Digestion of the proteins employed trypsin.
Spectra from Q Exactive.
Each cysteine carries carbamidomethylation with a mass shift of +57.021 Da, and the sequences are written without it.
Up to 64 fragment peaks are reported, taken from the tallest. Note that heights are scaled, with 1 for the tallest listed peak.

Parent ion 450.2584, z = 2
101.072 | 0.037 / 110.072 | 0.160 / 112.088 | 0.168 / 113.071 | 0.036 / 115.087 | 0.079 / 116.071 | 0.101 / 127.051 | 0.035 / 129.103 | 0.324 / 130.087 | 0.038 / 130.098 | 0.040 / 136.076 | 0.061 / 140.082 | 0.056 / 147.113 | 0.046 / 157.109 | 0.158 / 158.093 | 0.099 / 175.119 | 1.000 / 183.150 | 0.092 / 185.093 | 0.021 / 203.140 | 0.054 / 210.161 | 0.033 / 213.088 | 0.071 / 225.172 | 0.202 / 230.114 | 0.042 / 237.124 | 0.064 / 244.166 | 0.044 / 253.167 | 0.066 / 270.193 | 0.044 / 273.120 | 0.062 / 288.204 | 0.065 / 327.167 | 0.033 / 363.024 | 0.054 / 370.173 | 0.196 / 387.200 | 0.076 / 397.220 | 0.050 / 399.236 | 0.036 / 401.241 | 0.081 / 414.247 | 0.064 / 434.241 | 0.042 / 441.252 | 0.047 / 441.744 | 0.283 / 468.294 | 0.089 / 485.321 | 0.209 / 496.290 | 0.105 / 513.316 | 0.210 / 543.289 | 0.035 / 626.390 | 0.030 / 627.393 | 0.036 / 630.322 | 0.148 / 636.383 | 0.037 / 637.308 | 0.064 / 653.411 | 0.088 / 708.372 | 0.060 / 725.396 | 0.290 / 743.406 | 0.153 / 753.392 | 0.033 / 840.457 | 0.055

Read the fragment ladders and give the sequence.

The precursor is at m/z 450.2584, its charge is 2+, and its neutral mass is 898.502 Da.

y-ion ladder, read starting at the C-terminus, from H2O plus a proton (19.018):
y1 175.119: +156.101 = R
y3 387.200: +212.081 = perhaps D + P (order unknown)
y 543.289: +156.089 = perhaps R, or G + V (order unknown)
y 630.322: +87.033 = S
y 743.406: +113.084 = L/I
From the last y ion to the intact peptide (MH+): 156.10 = R

b-ion series, N-terminus onward, starting at 1.007 (a proton):
b2 270.193: +269.186 = perhaps L/I + R (order unknown)
b4 414.247: +144.054 = perhaps G + S (order unknown)
b5 513.316: +99.069 = V
b7 725.396: +212.080 = perhaps D + P (order unknown)
From the end of the b ladder to the whole peptide (MH+, less water): 156.10 = R

Between the cleavages of b 414.247 and y 543.289, by the precursor mass: 57.02 = G

Putting the steps together: RLSGV<gap 212.080>R. This is not a full sequence. L = Leu or Ile.

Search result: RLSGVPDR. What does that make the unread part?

The gap of 212.080 is PD, calculated 212.080.
Peptide mass: 898.498 Da (calculated).

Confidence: 99%
Fragment assignments:
112.088: imm R-NH3
157.109: y1-H2O
158.093: y1-NH3
175.119: y1
185.093: internal PD-CO
213.088: internal PD
253.167: b2-NH3
270.193: b2
273.120: y2-NH3
370.173: y3-NH3
387.200: y3
397.220: b4-NH3
414.247: b4
441.252: parent-H2O²⁺
441.744: parent-NH3²⁺
485.321: a5
496.290: b5-NH3
513.316: b5
543.289: y5
630.322: y6
708.372: b7-NH3
725.396: b7
743.406: y7